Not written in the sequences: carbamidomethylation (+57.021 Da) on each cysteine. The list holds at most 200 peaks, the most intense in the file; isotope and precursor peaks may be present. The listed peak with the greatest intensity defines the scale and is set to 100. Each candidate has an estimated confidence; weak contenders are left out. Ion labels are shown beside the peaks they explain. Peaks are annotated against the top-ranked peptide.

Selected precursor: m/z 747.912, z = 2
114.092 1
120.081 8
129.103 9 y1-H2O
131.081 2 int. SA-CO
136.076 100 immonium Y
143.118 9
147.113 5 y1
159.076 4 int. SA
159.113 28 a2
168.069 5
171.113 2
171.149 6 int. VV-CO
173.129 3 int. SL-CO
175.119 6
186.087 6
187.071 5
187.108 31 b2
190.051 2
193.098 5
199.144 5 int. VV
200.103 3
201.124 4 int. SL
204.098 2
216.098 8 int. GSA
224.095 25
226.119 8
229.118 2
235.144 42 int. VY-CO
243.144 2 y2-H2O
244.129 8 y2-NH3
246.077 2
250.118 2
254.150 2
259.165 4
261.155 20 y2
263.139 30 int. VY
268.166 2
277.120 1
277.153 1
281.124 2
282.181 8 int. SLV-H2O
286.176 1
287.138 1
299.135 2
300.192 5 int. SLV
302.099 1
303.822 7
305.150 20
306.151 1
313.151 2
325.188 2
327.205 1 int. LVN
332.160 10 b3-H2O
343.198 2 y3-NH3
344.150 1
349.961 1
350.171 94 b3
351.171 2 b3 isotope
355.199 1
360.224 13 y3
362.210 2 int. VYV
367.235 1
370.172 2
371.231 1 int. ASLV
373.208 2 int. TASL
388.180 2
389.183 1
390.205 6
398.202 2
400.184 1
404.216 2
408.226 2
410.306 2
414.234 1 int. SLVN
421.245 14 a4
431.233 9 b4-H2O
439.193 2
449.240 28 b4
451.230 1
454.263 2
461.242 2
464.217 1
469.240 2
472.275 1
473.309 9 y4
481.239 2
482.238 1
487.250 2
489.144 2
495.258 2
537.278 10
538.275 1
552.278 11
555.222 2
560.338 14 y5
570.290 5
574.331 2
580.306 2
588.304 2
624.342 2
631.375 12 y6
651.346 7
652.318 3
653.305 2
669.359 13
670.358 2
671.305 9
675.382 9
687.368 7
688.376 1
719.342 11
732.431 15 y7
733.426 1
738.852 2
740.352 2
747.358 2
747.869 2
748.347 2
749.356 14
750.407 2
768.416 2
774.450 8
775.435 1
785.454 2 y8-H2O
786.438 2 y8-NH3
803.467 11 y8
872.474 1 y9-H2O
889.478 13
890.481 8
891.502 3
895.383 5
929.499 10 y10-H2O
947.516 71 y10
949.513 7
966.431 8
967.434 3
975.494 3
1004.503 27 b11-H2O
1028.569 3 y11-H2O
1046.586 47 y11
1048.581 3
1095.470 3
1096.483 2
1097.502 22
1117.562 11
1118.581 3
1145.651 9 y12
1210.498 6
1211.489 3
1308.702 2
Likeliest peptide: SVYVVGSATASLVNK (0.99)
Modifications: none
Molecular formula: C66H111N17O22
Matched intensity: 63%
Bond coverage: 12 of 14
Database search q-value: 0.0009
Order not shown by the fragments: S1-V2, G6-S7

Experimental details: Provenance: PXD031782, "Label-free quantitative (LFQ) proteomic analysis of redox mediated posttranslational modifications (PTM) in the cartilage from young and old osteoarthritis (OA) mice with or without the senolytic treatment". The sample analysed here came from Mus musculus. Sample details: strain: C57BL/6; material: knee joint cartilage; health: osteoarthritis (anterior cruciate ligament transection). Digested with trypsin. The measurements were made on Q Exactive HF.